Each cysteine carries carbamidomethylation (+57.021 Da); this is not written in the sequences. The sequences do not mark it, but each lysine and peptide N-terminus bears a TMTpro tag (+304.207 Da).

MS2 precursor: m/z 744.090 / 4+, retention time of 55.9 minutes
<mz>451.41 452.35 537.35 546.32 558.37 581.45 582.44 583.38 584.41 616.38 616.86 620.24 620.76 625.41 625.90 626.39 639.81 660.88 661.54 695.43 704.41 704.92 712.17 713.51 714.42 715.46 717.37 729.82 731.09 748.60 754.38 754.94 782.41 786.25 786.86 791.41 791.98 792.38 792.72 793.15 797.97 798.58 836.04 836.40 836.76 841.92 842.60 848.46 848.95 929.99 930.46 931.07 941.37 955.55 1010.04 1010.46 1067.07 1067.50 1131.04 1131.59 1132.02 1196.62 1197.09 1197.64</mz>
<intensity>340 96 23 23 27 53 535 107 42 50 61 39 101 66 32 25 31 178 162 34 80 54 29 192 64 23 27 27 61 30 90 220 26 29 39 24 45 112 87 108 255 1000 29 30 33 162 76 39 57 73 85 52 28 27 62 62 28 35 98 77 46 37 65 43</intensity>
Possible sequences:
1. QHMDSSTSAASSSNYCNQMMK 99%
Mods: only the fixed ones | Chemical formula: C107[13C]14H195N31[15N]4O43S4 | Calculated monoisotopic mass: 2972.3382 Da | Intensity explained: 48% | Protein's organism: Bos taurus
Peak labels:
y1	451.41
y2	582.44
y3	713.51
y5	955.55
b10(2+)	660.88
b11(2+)	704.41
b13(2+)	791.41
b15(2+)	929.99
b16(2+)	1010.04
b17(2+)	1067.07
b18(2+)	1131.04
b19(2+)	1196.62
b4-H2O	798.58
y2 13C	583.38
y3 13C	714.42

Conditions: The sample was prepared from Homo sapiens. OOPS (AGPC phase partition) interfaces and inputs solubilised in RapiGest, reduced, alkylated, trypsin digested, TMTpro labelled, high-pH reverse-phase fractionated; nano-LC C18 on Orbitrap Eclipse, DDA with TMT MS2/MS3. Conditions of this sample: material: cultured cells; extract: OOPS interface (RNA-bound proteins); mixed conditions: mesothelioma patient-derived cell lines 7T, 8T, 13T and healthy primary control cells. Digested with trypsin. Fragmentation | CID. Low-resolution MS/MS; allow 0.5 m/z on fragment masses.